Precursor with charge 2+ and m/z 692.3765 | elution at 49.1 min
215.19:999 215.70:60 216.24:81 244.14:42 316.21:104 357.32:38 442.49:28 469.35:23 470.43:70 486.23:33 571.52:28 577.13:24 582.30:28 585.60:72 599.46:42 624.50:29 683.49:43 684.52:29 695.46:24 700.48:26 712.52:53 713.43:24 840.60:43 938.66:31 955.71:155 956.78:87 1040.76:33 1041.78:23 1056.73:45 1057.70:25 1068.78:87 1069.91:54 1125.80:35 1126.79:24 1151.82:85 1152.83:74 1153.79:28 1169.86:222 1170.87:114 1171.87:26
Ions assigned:
  215.19 y2+ +PV
  316.21 y3+ +T
  244.14 b2+ +KD
  357.32 b3+ +L
  470.43 b4+ +I
  712.52 b7+ +GNA
  955.71 b9+ +QD
  1068.78 b10+ +I
  1169.86 b11+ +T
  624.50 b6-NH3+
  695.46 b7-NH3+
  938.66 b9-NH3+
  1151.82 b11-H2O+
  442.49 a4+
  1040.76 a10+
  683.49 p-H2O++
  713.43 b7+ 13C
  956.78 b9+ 13C
  1069.91 b10+ 13C
  1170.87 b11+ 13C
Peptide call: KDLIGNAQDITPV, 99%
Modified residues: none
Intensity explained: 75%
Cleavages seen: 7 of 12
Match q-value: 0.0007
Order not fixed by the main ion series: K1-D2, G5-A7, Q8-D9, P12-V13

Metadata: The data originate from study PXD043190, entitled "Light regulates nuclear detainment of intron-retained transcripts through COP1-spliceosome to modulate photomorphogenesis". The biological material was derived from Arabidopsis thaliana. The sample: genotype: DCS4 overexpression (Flag tag); treatment: immunoprecipitation bait DCS4 (Flag tag). For digestion, trypsin was used. The mass spectrometer used was Orbitrap Fusion, with HCD as the fragmentation method. Fragment masses are of low resolution, good to about 0.5 m/z.